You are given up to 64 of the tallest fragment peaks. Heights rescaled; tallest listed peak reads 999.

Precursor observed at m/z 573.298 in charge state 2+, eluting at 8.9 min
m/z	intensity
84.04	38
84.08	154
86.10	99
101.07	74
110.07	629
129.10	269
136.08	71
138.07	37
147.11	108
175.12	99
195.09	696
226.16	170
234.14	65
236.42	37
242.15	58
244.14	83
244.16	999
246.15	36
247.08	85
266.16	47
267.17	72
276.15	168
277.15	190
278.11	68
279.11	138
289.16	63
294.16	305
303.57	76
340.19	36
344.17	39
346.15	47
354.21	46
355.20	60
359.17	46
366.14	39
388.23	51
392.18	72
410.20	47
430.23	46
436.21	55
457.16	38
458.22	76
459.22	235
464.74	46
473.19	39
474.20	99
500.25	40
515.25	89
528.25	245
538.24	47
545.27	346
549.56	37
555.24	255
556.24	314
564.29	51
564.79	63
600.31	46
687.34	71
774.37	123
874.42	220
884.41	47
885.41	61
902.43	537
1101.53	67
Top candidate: SRDQISSQPK [99%]
PTMs: none | Chemical formula: C46H80N16O18 | Intensity explained: 37% | Cleavages seen: 7 of 9 | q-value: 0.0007 | Protein: Anamorsin (CIAPIN1, Q5EAC7) | Residues: 260-269 | Species: Bos taurus | Measured neutral mass: 1144.581 Da | Residues the ladder does not order: S1-R2, Q4-I5
Annotation:
| m/z | ion |
|---|---|
| 84.04 | immonium Q-NH3 |
| 84.08 | immonium K-NH3 |
| 86.10 | immonium L/I |
| 101.07 | immonium Q |
| 129.10 | y1-H2O |
| 147.11 | y1 |
| 226.16 | y2-H2O |
| 244.14 | b2 |
| 244.16 | y2 |
| 344.17 | b6 2+ |
| 354.21 | y3-H2O |
| 355.20 | y3-NH3 |
| 359.17 | b3 |
| 500.25 | b9 2+ |
| 564.29 | parent-H2O 2+ |
| 564.79 | parent-NH3 2+ |
| 600.31 | b5 |
| 687.34 | b6 |
| 774.37 | b7 |
| 884.41 | b8-H2O |
| 885.41 | b8-NH3 |
| 902.43 | b8 |

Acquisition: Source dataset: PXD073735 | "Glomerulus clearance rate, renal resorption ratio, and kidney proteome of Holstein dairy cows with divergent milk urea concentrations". Sample: Bos taurus. Sample conditions: strain: German Holstein; material: kidney cortex and medulla; medium: total mixed ration, 15% crude protein. Proteins were digested with trypsin. Acquired on Q Exactive HF.